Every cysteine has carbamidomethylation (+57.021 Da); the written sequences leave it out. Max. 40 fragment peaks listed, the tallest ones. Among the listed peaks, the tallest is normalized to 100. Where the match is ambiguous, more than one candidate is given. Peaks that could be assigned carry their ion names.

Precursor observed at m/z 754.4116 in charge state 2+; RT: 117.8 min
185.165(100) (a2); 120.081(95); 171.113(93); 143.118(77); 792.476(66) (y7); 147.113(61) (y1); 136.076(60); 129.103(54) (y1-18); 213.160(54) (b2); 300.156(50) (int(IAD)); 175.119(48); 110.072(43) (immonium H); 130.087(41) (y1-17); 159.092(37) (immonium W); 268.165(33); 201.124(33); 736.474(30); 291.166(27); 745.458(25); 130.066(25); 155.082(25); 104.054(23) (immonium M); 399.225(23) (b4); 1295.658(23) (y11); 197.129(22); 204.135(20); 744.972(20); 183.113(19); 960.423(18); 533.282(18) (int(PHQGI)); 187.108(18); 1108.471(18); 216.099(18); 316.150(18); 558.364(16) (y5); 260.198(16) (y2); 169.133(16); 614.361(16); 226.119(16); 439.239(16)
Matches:
  VIADMWPHQGILK (prob. 99%)
Molecular formula: C70H110N18O17S
Calculated mass: 1506.8017 Da
Explained intensity: 44%
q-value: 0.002
Protein: ABC transporter domain-containing protein (pmp-5, H2L034)
Position in protein: 426-438
Organism: Caenorhabditis elegans
Precursor neutral mass: 1506.809 Da
Residues the ladder does not order: V1-I2, A3-D4, M5-W6, P7-H8, Q9-I11

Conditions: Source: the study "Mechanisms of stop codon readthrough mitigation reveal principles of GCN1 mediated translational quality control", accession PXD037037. The study's record names Caenorhabditis elegans and Homo sapiens. The proteins were cleaved with trypsin. The fragmentation method was HCD, and the measurements were made on Q Exactive HF.